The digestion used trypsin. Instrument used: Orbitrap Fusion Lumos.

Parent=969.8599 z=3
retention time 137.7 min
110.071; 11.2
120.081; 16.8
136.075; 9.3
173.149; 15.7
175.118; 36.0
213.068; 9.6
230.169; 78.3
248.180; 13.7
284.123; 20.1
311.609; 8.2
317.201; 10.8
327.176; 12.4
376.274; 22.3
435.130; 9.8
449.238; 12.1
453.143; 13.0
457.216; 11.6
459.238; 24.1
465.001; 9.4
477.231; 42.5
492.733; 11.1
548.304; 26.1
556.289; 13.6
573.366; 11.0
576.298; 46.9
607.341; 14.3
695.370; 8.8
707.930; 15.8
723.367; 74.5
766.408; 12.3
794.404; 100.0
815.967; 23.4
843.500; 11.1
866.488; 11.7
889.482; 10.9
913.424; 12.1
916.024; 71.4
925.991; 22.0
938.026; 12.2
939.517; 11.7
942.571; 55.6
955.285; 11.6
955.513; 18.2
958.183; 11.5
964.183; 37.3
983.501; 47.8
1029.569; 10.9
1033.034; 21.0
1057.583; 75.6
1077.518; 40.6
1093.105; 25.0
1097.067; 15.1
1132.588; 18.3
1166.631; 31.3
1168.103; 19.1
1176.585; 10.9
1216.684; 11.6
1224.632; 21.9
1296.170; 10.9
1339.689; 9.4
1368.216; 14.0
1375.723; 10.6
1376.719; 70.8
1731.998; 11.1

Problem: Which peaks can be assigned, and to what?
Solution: 120.081 Imm-F, 175.118 y1, 230.169 tag ion, 284.123 int. PAD, 317.201 b1, 449.238 a2, 477.231 b2, 548.304 a3, 573.366 y5, 576.298 b3, 695.370 a4, 707.930 y11++, 723.367 b4, 766.408 a5, 794.404 b5, 815.967 y13++, 843.500 y8, 866.488 y14++, 916.024 y15++, 925.991 b13++, 942.571 y9, 964.183 precursor-NH3+++, 983.501 b14++, 1033.034 b15++, 1057.583 y10, 1077.518 b8, 1093.105 y19++, 1097.067 b16++, 1132.588 b17++, 1166.631 y20++, 1168.103 b18++, 1176.585 b9, 1224.632 b19++, 1296.170 y22++

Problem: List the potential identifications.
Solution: [+229.1629]-SC[+57.0215]VFAPADVTSEK[+229.1629]DVQAALTLAR [99%]

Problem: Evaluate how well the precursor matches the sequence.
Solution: A theoretical m/z of 969.8599 puts the error at 0.0 ppm.